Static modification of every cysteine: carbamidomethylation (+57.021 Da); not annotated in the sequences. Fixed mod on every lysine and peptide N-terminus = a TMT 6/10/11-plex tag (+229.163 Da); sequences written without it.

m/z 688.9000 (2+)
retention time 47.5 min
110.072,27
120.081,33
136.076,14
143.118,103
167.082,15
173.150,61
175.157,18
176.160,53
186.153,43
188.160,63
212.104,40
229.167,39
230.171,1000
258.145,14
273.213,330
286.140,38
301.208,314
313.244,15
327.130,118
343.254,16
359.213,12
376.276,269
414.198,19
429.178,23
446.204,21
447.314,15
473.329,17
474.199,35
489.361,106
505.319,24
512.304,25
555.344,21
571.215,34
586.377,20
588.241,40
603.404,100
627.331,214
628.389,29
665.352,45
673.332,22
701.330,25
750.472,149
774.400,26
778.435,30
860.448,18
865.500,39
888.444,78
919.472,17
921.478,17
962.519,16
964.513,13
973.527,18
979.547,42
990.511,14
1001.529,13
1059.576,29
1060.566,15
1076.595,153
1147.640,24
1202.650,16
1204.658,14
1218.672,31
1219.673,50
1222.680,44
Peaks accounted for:
376.276  y_1 +K
489.361  y_2 +L
603.404  y_3 +N
750.472  y_4 +F
865.500  y_5 +D
979.547  y_6 +N
1076.595  y_7 +P
301.208  b_1 +A
512.304  b_3 +PN
627.331  b_4 +D
774.400  b_5 +F
888.444  b_6 +N
1001.529  b_7 +L
586.377  y_3-NH3
962.519  y_6-NH3
1059.576  y_7-NH3
273.213  a_1
860.448  a_6
973.527  a_7
212.104  int PN
327.130  int PND
474.199  int PNDF
588.241  int PNDFN
701.330  int PNDFNL
120.081  immonium F
230.171  intact tag
Proposed peptide: APNDFNLK (high, 90%)
Molecular formula: C57[13C]8H103N13[15N]2O17; Explained intensity: 75%; Observed mass: 1375.785 Da

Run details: The sample is from Mus musculus. Conditions of this sample: material: skeletal muscle. Protein cleavage by trypsin. Instrument = Q Exactive HF.